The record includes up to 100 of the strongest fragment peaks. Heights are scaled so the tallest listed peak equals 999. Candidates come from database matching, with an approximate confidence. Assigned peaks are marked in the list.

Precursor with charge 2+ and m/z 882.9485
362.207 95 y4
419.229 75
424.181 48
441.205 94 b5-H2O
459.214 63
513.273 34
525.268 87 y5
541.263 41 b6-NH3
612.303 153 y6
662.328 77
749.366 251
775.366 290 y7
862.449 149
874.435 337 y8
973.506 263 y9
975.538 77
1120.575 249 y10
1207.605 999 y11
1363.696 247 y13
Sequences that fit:
1. SVTNGVSFVVYSYGSAK | 0.99
Modified residues: none
Formula: C80H121N19O26
Calculated monoisotopic mass: 1763.8730 Da
Precursor mass error: +5.3 ppm
Explained intensity: 79%
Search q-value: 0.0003

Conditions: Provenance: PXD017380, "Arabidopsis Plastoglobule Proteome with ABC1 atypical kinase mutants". This sample is of Arabidopsis thaliana origin. Experimental condition: strain: Col-0; time: 2.5 weeks growth; medium: soil, 16 hour photoperiod. Enzyme used for proteolysis: trypsin. Instrument of acquisition: Q Exactive.